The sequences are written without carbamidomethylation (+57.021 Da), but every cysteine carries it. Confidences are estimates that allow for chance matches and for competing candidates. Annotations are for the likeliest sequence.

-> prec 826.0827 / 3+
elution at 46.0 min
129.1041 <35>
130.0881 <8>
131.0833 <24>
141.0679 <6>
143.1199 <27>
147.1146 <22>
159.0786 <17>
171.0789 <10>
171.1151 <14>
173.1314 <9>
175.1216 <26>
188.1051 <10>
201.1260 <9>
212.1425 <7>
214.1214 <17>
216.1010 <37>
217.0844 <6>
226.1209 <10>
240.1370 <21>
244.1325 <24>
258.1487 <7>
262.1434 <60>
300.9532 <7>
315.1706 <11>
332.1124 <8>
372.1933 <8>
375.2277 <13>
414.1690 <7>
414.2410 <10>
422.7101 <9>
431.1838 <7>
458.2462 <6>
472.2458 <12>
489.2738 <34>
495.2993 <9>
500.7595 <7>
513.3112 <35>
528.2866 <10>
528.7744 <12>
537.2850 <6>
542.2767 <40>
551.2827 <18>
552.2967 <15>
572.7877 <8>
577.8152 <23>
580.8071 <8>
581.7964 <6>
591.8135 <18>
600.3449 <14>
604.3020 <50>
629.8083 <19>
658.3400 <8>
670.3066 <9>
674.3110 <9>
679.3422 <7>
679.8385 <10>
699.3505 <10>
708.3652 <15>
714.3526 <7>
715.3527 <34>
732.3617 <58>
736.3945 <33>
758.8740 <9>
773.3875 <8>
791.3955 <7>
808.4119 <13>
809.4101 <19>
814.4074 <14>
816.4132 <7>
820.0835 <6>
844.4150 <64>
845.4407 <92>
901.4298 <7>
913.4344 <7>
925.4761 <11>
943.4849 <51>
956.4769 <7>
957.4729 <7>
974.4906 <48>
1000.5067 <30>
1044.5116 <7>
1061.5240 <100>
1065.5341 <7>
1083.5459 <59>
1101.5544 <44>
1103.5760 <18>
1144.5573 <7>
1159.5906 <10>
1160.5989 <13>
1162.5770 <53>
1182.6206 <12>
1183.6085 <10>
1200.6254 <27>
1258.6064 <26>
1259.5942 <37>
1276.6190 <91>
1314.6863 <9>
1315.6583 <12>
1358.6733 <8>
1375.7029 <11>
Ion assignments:
147.11	y1
262.14	y2
375.23	y3
489.27	y4
604.30	y5
732.36	y6
845.44	y7
974.49	y8
1061.52	y9
1162.58	y10
581.80	y10(2+)
1276.62	y11
171.12	b2
414.24	b4
513.31	b5
600.34	b6
844.42	b8
422.71	b8(2+)
943.48	b9
472.25	b9(2+)
1000.51	b10
500.76	b10(2+)
1101.55	b11
551.28	b11(2+)
1200.63	b12
708.37	b14(2+)
129.10	y1-H2O
130.09	y1-NH3
244.13	y2-H2O
714.35	y6-H2O
956.48	y8-H2O
957.47	y8-NH3
1144.56	y10-H2O
572.79	y10-H2O(2+)
1258.61	y11-H2O
1259.59	y11-NH3
629.81	y11-H2O(2+)
1358.67	y12-NH3
679.34	y12-H2O(2+)
679.84	y12-NH3(2+)
758.87	y14-NH3(2+)
808.41	y15-NH3(2+)
495.30	b5-H2O
925.48	b9-H2O
1083.55	b11-H2O
542.28	b11-H2O(2+)
1182.62	b12-H2O
1183.61	b12-NH3
591.81	b12-H2O(2+)
143.12	a2
258.15	a3
820.08	precursor-H2O(3+)
131.08	int GT-CO
141.07	int GT-H2O
159.08	int GT
173.13	int TV-CO
188.11	int NT-CO
201.13	int TV
214.12	int VN
216.10	int NT
217.08	int SE
315.17	int TVN
332.11	int SDE
372.19	int GTVN
431.18	int VSDE
Peptide call: GIDKVSDEVGTVNTSELQDNIDK
Posterior probability: 99%
Modified residues: none | Molecular formula: C102H170N28O43 | Theoretical neutral mass: 2475.1977 Da | Precursor mass error: +11.5 ppm | Matched intensity: 79% | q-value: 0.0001 | Source protein: CAP-Gly protein (RAK27_13375, A0AAW9K871) | Position in protein: 153-175 | Taxon: Carnobacterium maltaromaticum | Residues the ladder does not order: G1-I2, D3-K4, D7-E8

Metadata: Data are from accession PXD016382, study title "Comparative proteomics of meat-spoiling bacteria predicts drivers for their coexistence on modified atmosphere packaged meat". Sample details: material: bacterial cells; medium: meat simulation medium; time: exponential growth phase. Protease: trypsin. Spectra were acquired by HCD fragmentation; the instrument was Q Exactive HF-X.